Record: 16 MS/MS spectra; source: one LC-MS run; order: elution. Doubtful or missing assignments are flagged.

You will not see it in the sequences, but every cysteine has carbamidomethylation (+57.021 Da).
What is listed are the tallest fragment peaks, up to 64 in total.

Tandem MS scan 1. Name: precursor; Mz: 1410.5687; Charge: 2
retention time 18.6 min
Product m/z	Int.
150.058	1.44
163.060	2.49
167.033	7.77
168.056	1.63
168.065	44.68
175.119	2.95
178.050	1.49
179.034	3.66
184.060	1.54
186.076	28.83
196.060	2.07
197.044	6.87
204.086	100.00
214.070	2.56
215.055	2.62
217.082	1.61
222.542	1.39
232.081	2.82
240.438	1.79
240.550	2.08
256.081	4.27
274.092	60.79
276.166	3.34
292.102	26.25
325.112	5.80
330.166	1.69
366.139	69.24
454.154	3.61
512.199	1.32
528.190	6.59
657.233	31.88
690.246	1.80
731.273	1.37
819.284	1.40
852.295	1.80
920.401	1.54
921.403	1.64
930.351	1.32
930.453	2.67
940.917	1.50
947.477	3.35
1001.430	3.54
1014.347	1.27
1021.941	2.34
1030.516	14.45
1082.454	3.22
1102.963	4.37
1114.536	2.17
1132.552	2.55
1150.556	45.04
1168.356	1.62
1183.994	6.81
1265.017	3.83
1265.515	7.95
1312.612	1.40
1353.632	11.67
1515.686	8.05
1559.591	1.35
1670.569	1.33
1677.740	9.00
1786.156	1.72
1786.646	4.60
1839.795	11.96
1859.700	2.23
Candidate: SELVNETR carrying about 1873 Da of N-glycan of unsettled composition
Confidence: good, 90%
Ion assignments: 175.119 y(1); 276.166 y(2); 217.082 b(2); 330.166 b(3); 168.065 ox HexNAc-2H2O; 186.076 ox HexNAc-H2O; 204.086 ox HexNAc; 274.092 ox NeuAc-H2O; 292.102 ox NeuAc; 366.139 ox HexHexNAc; 528.190 ox Hex2HexNAc; 657.233 ox HexHexNAcNeuAc; 920.401 Y5(2+); 947.477 Y0; 1150.556 Y1; 1353.632 Y2; 1515.686 Y3; 1677.740 Y4; 1839.795 Y5

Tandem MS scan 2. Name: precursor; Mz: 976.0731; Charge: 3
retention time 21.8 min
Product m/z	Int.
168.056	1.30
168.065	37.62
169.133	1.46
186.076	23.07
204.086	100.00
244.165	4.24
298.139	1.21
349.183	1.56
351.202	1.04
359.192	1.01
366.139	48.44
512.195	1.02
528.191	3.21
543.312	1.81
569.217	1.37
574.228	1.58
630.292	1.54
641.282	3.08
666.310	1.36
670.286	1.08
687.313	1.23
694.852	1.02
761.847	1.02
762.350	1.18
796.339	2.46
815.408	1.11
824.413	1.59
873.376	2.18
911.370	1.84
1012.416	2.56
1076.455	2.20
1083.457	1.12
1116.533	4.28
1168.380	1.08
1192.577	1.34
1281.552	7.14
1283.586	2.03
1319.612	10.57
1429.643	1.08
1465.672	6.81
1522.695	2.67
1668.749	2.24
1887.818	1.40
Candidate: N[Glycan:HexNAc5Hex4Fuc1]ECGILADPK
Confidence: good, 90%
Mods: an N-glycan of composition HexNAc5Hex4Fuc1 on N1 | Formula: C116H192N18O66S | Theoretical neutral mass: 2925.1942 Da
Ion assignments: 244.165 y(2); 359.192 y(3); 543.312 y(5); 574.228 b(5); 687.313 b(6); 873.376 b(8); 670.286 b(6)-NH3; 168.065 ox HexNAc-2H2O; 186.076 ox HexNAc-H2O; 204.086 ox HexNAc; 366.139 ox HexHexNAc; 512.195 ox HexHexNAcFuc; 528.191 ox Hex2HexNAc; 761.847 Y2(2+); 1116.533 Y0; 1319.612 Y1; 1465.672 Y1+Fuc; 1522.695 Y2; 1668.749 Y2+Fuc; 762.350 Y2(2+) 13C

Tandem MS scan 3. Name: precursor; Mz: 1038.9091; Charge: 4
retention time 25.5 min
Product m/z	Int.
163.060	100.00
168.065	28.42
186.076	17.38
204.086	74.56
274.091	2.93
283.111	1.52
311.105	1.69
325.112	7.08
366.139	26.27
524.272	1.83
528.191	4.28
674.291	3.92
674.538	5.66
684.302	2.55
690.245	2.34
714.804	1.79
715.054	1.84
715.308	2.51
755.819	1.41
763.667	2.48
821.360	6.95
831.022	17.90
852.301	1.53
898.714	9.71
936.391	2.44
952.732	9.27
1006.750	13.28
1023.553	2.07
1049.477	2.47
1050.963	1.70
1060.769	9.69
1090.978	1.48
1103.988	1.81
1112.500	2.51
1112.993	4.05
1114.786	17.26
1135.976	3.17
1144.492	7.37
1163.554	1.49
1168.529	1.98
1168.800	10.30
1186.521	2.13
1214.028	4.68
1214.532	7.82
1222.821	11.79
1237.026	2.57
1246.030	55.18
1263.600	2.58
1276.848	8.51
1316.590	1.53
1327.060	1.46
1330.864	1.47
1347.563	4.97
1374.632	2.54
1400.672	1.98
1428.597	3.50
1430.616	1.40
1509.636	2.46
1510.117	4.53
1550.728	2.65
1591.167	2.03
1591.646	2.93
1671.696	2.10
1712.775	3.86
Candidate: M[Oxidation]YNCTTTHTLLDHCTFEK carrying about 1865 Da of N-glycan of unsettled composition
Confidence: good, 90%
Ion assignments: 524.272 y(4); 684.302 y(5); 821.360 y(6); 936.391 y(7); 1049.477 y(8); 1263.600 y(10); 1400.672 y(11); 311.105 b(2); 283.111 a(2); 168.065 ox HexNAc-2H2O; 186.076 ox HexNAc-H2O; 204.086 ox HexNAc; 366.139 ox HexHexNAc; 528.191 ox Hex2HexNAc; 674.291 Y2(4+); 714.804 Y3(4+); 831.022 Y1(3+); 898.714 Y2(3+); 952.732 Y3(3+); 1006.750 Y4(3+); 1060.769 Y5(3+); 1144.492 Y0(2+); 1246.030 Y1(2+); 1347.563 Y2(2+); 1428.597 Y3(2+); 1509.636 Y4(2+); 674.538 Y2(4+) 13C; 715.054 Y3(4+) 13C; 715.308 Y3(4+) 13C2

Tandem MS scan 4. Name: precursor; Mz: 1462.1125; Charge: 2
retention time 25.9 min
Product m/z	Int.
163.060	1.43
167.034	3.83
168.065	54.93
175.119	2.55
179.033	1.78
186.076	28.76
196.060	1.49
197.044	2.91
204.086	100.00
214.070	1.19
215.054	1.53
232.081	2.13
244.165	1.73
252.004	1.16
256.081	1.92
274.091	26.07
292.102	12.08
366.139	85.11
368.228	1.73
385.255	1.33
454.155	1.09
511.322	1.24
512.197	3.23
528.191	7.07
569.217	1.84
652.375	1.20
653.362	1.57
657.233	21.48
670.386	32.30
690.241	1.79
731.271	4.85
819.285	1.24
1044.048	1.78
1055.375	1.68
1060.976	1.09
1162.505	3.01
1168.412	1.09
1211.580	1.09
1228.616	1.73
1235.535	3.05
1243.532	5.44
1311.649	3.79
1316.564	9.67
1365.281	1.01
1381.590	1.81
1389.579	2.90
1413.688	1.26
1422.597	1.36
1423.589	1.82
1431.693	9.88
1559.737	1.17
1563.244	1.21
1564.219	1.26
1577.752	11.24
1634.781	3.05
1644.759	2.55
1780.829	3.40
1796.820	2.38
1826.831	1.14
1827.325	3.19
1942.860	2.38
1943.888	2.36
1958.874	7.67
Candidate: EN[Glycan:HexNAc3Hex4Fuc1NeuAc1]ISDPTSPLR
Confidence: good, 90%
Mods: an N-glycan of composition HexNAc3Hex4Fuc1NeuAc1 on N2 | Formula: C116H191N19O67 | Theoretical neutral mass: 2922.2123 Da
Ion assignments: 175.119 y(1); 385.255 y(3); 670.386 y(6); 368.228 y(3)-NH3; 652.375 y(6)-H2O; 653.362 y(6)-NH3; 168.065 ox HexNAc-2H2O; 186.076 ox HexNAc-H2O; 204.086 ox HexNAc; 274.091 ox NeuAc-H2O; 292.102 ox NeuAc; 366.139 ox HexHexNAc; 512.197 ox HexHexNAcFuc; 528.191 ox Hex2HexNAc; 657.233 ox HexHexNAcNeuAc; 1060.976 Y5(2+); 1228.616 Y0; 1431.693 Y1; 1577.752 Y1+Fuc; 1634.781 Y2; 1780.829 Y2+Fuc; 1796.820 Y3; 1958.874 Y4

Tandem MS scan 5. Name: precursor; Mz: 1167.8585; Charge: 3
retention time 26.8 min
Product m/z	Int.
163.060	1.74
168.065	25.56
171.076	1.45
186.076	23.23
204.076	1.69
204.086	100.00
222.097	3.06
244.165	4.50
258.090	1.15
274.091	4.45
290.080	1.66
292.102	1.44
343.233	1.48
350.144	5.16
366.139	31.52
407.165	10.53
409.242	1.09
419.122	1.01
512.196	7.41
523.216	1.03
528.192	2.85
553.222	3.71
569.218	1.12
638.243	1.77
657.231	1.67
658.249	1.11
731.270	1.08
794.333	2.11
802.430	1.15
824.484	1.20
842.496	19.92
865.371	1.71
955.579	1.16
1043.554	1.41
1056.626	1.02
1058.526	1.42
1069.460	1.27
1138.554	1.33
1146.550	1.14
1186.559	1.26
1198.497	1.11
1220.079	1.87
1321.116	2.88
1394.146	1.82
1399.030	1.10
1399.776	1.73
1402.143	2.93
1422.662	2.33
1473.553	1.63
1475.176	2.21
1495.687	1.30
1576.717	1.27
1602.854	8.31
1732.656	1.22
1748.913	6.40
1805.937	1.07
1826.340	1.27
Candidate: ASN[Glycan:HexNAc5Hex4Fuc1NeuAc1]ATLPPITVTSK isolated at M+1
Confidence: good, 90%
Mods: an N-glycan of composition HexNAc5Hex4Fuc1NeuAc1 on N3 | Formula: C142H238N22O78 | Theoretical neutral mass: 3499.5333 Da
Ion assignments: 842.496 y(8); 955.579 y(9); 1056.626 y(10); 824.484 y(8)-H2O; 168.065 ox HexNAc-2H2O; 186.076 ox HexNAc-H2O; 204.086 ox HexNAc; 274.091 ox NeuAc-H2O; 292.102 ox NeuAc; 366.139 ox HexHexNAc; 512.196 ox HexHexNAcFuc; 528.192 ox Hex2HexNAc; 657.231 ox HexHexNAcNeuAc; 1146.550 Y5(2+); 1399.776 Y0; 1602.854 Y1; 1748.913 Y1+Fuc; 1805.937 Y2; 409.242 internal TLPP

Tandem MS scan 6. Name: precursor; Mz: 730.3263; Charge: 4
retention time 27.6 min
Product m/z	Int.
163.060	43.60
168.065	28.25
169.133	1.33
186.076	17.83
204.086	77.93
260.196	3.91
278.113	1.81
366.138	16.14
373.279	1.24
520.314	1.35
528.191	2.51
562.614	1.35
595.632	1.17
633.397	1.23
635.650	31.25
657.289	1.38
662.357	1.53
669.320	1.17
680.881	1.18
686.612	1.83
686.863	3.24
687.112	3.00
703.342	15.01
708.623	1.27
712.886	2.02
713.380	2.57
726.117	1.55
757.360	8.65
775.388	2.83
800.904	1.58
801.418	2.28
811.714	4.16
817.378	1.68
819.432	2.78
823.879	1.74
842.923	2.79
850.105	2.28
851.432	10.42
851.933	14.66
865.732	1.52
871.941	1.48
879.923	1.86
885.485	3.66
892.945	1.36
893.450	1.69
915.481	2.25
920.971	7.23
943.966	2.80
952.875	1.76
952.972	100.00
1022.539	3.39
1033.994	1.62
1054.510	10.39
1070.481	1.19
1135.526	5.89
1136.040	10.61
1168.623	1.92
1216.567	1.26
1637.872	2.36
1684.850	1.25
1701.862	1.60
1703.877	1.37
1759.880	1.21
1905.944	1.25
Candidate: YN[Glycan:HexNAc2Hex5]TSTLHHDIM[Oxidation]LLK
Confidence: good, 90%
Mods: an N-glycan of composition HexNAc2Hex5 on N2 and oxidation on M11 | Formula: C121H196N22O58S | Theoretical neutral mass: 2917.2785 Da
Ion assignments: 260.196 y(2); 373.279 y(3); 520.314 y(4); 633.397 y(5); 885.485 y(7); 1022.539 y(8); 662.357 y(11)(2+); 712.886 y(12)(2+); 278.113 b(2); 817.378 b(7); 680.881 y(12)-CH4SO(2+); 168.065 ox HexNAc-2H2O; 186.076 ox HexNAc-H2O; 204.086 ox HexNAc; 366.138 ox HexHexNAc; 528.191 ox Hex2HexNAc; 635.650 Y1(3+); 703.342 Y2(3+); 757.360 Y3(3+); 851.432 Y0(2+); 952.972 Y1(2+); 1054.510 Y2(2+); 1135.526 Y3(2+); 1216.567 Y4(2+); 1701.862 Y0; 851.933 Y0(2+) 13C

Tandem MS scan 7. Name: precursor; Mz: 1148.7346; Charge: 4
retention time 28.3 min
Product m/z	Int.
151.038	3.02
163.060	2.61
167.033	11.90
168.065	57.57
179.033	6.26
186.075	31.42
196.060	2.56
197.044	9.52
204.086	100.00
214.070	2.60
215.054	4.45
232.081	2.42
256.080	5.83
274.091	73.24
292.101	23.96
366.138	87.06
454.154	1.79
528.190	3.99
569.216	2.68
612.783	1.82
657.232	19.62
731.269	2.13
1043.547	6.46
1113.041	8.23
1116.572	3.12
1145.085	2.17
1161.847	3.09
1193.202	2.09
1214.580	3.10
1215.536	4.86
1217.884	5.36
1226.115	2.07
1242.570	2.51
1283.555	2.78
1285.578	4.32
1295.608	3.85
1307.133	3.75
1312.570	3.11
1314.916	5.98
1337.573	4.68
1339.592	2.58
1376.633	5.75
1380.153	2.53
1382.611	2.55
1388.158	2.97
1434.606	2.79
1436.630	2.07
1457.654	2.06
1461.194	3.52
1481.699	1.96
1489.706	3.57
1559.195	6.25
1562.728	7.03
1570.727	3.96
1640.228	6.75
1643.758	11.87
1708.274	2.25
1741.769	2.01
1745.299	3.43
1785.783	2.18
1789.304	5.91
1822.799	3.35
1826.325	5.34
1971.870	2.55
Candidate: no peptide assigned

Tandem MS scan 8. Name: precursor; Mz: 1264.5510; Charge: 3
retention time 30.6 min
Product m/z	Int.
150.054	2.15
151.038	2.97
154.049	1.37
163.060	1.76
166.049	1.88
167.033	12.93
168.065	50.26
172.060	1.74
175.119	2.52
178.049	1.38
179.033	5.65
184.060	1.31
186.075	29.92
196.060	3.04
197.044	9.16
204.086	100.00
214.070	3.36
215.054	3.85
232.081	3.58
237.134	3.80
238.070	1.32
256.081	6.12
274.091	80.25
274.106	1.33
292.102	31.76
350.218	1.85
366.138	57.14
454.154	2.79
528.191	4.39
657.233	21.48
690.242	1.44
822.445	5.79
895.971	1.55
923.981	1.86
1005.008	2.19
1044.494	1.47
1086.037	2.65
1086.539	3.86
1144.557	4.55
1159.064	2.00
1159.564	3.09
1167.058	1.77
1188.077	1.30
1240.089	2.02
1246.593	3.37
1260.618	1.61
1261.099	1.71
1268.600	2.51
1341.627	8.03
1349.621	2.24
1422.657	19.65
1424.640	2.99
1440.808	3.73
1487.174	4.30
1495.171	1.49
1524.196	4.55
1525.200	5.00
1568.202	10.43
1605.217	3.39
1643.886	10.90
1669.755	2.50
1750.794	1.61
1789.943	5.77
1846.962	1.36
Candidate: not identified

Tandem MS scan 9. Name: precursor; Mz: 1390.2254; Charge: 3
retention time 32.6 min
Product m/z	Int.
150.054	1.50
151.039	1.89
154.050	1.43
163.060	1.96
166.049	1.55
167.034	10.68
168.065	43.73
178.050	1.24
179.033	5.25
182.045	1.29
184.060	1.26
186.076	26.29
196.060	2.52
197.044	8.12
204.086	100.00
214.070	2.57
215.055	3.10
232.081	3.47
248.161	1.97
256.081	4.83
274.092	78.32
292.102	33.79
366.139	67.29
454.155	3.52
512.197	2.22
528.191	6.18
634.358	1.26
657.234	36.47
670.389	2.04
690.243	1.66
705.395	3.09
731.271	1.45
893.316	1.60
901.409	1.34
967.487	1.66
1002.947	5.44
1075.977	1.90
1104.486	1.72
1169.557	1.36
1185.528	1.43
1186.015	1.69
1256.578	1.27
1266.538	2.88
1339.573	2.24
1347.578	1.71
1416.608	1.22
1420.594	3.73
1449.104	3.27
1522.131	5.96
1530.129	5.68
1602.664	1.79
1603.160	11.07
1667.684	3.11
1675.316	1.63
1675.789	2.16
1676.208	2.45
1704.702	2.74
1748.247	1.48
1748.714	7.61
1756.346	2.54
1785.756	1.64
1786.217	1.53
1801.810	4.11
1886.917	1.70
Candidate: TAVNCSSDFDACLITK, glycosylated (about 2367 Da of glycan, composition uncertain)
Confidence: good, 90%
Ion assignments: 248.161 y(2); 634.358 y(5); 705.395 y(6); 967.487 y(8); 1169.557 y(10); 1256.578 y(11); 1416.608 y(12); 168.065 ox HexNAc-2H2O; 186.076 ox HexNAc-H2O; 204.086 ox HexNAc; 274.092 ox NeuAc-H2O; 292.102 ox NeuAc; 366.139 ox HexHexNAc; 528.191 ox Hex2HexNAc; 657.234 ox HexHexNAcNeuAc; 901.409 Y0(2+); 1002.947 Y1(2+); 1104.486 Y2(2+); 1266.538 Y4(2+); 1801.810 Y0

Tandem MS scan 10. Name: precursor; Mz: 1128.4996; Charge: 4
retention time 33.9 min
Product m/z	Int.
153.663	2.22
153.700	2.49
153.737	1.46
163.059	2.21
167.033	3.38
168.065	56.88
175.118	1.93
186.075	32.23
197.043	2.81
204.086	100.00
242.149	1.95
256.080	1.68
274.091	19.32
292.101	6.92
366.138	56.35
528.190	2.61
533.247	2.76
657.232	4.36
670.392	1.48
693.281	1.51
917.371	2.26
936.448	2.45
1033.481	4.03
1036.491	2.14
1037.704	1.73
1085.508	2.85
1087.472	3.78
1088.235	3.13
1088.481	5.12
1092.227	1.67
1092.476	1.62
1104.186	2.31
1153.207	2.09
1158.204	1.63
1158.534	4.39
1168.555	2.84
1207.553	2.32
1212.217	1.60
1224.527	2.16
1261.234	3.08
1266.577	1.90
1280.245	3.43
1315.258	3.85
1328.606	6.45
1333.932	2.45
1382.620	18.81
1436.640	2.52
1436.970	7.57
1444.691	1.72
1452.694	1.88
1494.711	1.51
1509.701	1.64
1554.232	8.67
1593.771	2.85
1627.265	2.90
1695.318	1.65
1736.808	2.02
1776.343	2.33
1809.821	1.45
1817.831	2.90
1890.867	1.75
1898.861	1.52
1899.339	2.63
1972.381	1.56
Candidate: IQGEEIVFHDLNLTAHGISHCPTCR plus an N-glycan near 1607 Da; its composition is open
Confidence: good, 90%
Ion assignments: 175.118 y(1); 533.247 y(4); 693.281 y(5); 917.371 y(7); 1087.472 y(9); 1224.527 y(10); 1509.701 y(13); 1736.808 y(15); 242.149 b(2); 1168.555 b(10); 1036.491 b(9)-NH3; 168.065 ox HexNAc-2H2O; 186.075 ox HexNAc-H2O; 204.086 ox HexNAc; 366.138 ox HexHexNAc; 528.190 ox Hex2HexNAc; 1104.186 Y2(3+); 1158.204 Y3(3+); 1212.217 Y4(3+); 1452.694 Y0(2+); 1554.232 Y1(2+); 1627.265 Y1+Fuc(2+); 1817.831 Y4(2+); 1898.861 Y5(2+); 1088.481 y(9) 13C; 1158.534 Y3(3+) 13C

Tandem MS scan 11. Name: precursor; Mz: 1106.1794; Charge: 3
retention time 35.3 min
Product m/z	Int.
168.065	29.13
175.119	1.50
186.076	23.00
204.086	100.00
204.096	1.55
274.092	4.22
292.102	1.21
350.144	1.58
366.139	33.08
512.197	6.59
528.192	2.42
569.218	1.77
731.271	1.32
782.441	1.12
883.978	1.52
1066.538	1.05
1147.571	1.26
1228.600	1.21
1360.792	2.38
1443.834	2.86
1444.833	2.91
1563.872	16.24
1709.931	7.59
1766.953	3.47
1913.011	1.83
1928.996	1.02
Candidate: none found

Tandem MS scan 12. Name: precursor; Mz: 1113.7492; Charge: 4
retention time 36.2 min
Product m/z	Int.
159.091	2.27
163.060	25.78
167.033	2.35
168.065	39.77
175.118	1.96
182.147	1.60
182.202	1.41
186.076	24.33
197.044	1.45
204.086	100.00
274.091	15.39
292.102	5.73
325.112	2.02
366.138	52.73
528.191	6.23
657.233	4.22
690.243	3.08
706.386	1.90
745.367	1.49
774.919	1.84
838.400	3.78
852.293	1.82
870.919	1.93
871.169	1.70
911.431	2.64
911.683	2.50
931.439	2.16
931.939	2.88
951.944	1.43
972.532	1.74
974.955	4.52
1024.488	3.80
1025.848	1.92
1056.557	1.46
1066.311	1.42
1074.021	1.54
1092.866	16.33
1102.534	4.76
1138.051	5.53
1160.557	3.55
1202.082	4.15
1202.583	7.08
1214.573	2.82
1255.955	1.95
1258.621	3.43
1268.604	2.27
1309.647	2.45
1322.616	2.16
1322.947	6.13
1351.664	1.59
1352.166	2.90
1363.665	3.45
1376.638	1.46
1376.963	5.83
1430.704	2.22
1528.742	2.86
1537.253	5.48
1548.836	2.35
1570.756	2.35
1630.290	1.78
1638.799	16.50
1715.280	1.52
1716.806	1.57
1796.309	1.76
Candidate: VNGTWLQAGVVSWGEGCAQPNRPGIYTR carrying about 1378 Da of N-glycan of unsettled composition
Confidence: good, 90%
Ion assignments: 175.118 y(1); 706.386 y(6); 745.367 y(13)(2+); 838.400 y(15)(2+); 931.439 y(16)(2+); 974.955 y(17)(2+); 1024.488 y(18)(2+); 1074.021 y(19)(2+); 1102.534 y(20)(2+); 1138.051 y(21)(2+); 1202.082 y(22)(2+); 1258.621 y(23)(2+); 1351.664 y(24)(2+); 1430.704 y(26)(2+); 1056.557 y(9)-NH3; 168.065 ox HexNAc-2H2O; 186.076 ox HexNAc-H2O; 204.086 ox HexNAc; 366.138 ox HexHexNAc; 528.191 ox Hex2HexNAc; 1092.866 Y1(3+); 1160.557 Y2(3+); 1214.573 Y3(3+); 1322.616 Y5(3+); 1537.253 Y0(2+); 1638.799 Y1(2+); 159.091 W immonium; 931.939 y(16)(2+) 13C; 1202.583 y(22)(2+) 13C; 1322.947 Y5(3+) 13C; 1352.166 y(24)(2+) 13C

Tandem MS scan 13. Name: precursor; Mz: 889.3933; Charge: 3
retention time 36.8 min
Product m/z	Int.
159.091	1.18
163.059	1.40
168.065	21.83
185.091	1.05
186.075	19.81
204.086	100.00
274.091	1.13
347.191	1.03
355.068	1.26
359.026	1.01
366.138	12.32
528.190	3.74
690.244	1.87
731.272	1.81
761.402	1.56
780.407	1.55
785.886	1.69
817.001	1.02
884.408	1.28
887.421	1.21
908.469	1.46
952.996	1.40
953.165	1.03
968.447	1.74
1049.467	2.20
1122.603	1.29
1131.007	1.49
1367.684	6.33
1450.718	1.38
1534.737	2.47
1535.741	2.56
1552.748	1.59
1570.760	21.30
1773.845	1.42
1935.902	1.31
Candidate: N[Glycan:HexNAc4Hex3]MTLFSDLVAEK
Confidence: good, 90%
Mods: an N-glycan of composition HexNAc4Hex3 on N1 | Formula: C110H180N18O55S | Theoretical neutral mass: 2665.1562 Da
Ion assignments: 347.191 y(3); 761.402 y(7); 908.469 y(8); 1122.603 y(10); 168.065 ox HexNAc-2H2O; 186.075 ox HexNAc-H2O; 204.086 ox HexNAc; 366.138 ox HexHexNAc; 528.190 ox Hex2HexNAc; 785.886 Y1(2+); 887.421 Y2(2+); 968.447 Y3(2+); 1049.467 Y4(2+); 1367.684 Y0; 1570.760 Y1; 1773.845 Y2; 1935.902 Y3

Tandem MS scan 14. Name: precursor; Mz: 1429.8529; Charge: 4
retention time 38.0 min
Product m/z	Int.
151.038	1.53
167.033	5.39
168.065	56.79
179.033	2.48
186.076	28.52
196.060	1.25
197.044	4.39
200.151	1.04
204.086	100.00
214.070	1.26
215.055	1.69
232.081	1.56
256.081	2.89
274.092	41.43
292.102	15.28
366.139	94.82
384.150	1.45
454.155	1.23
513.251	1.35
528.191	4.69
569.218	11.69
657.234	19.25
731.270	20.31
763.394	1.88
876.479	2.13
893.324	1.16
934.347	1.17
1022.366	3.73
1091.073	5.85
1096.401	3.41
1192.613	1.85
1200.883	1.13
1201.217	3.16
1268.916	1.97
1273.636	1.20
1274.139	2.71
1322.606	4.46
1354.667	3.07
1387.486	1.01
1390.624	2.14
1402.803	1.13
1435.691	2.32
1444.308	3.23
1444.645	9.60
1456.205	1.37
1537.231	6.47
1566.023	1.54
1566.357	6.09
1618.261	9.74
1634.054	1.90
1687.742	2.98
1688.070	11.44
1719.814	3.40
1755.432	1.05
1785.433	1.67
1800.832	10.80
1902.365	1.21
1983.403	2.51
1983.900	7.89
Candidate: NSFNISNLLVLHLSHNR, glycosylated (about 3738 Da of glycan, composition uncertain)
Confidence: good, 90%
Ion assignments: 513.251 y(4); 763.394 y(6); 876.479 y(7); 1402.803 y(12); 168.065 ox HexNAc-2H2O; 186.076 ox HexNAc-H2O; 204.086 ox HexNAc; 274.092 ox NeuAc-H2O; 292.102 ox NeuAc; 366.139 ox HexHexNAc; 528.191 ox Hex2HexNAc; 657.234 ox HexHexNAcNeuAc; 1091.073 Y1(2+); 1192.613 Y2(2+); 1273.636 Y3(2+); 1354.667 Y4(2+); 1435.691 Y5(2+); 1274.139 Y3(2+) 13C

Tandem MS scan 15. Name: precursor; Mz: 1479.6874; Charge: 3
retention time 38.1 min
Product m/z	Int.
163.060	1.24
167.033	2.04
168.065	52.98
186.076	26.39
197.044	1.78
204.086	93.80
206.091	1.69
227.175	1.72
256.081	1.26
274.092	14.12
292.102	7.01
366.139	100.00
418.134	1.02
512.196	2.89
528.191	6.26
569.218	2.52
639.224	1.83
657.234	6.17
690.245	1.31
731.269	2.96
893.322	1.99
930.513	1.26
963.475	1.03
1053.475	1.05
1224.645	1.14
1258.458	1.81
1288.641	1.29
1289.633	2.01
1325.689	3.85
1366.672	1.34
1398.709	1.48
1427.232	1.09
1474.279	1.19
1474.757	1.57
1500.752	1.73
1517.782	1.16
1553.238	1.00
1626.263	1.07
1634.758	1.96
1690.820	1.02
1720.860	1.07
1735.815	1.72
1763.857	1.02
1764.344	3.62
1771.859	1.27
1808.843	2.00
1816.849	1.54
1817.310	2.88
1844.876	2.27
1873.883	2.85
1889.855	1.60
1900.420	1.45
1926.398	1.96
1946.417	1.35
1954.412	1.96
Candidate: not identified

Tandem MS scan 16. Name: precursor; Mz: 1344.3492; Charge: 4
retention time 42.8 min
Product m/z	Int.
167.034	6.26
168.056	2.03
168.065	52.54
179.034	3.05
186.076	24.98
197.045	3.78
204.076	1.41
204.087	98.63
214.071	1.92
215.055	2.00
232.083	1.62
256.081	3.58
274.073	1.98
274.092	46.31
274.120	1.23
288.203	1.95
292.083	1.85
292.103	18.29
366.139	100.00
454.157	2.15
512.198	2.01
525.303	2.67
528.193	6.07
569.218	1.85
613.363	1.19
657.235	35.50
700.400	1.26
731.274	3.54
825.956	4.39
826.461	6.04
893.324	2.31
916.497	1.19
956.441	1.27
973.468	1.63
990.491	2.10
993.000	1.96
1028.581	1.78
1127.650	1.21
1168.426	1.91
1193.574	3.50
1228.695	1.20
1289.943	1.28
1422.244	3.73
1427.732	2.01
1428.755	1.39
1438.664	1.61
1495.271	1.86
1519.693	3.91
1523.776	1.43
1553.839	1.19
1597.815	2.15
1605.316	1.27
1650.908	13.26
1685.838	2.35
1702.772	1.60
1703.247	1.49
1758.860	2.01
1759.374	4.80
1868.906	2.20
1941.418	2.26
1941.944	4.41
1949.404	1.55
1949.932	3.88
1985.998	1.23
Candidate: SNYTPITNVPPEVTVLTNSPVELR plus an N-glycan near 2733 Da; its composition is open, taking the precursor as the M+1 isotope peak
Confidence: good, 90%
Ion assignments: 288.203 y(2); 613.363 y(5); 700.400 y(6); 1028.581 y(9); 1127.650 y(10); 1228.695 y(11); 1553.839 y(14); 1650.908 y(15); 825.956 y(15)(2+); 990.491 b(9); 973.468 b(9)-NH3; 168.065 ox HexNAc-2H2O; 186.076 ox HexNAc-H2O; 204.087 ox HexNAc; 274.092 ox NeuAc-H2O; 292.103 ox NeuAc; 366.139 ox HexHexNAc; 512.198 ox HexHexNAcFuc; 528.193 ox Hex2HexNAc; 657.235 ox HexHexNAcNeuAc; 1422.244 Y1(2+); 1495.271 Y1+Fuc(2+); 1523.776 Y2(2+); 1685.838 Y4(2+); 525.303 internal PITNV; 826.461 y(15)(2+) 13C

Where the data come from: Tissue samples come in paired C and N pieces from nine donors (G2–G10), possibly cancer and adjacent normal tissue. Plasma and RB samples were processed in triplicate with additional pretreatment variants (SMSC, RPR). The peptides result from digestion with trypsin. Precursor fragmentation: HCD.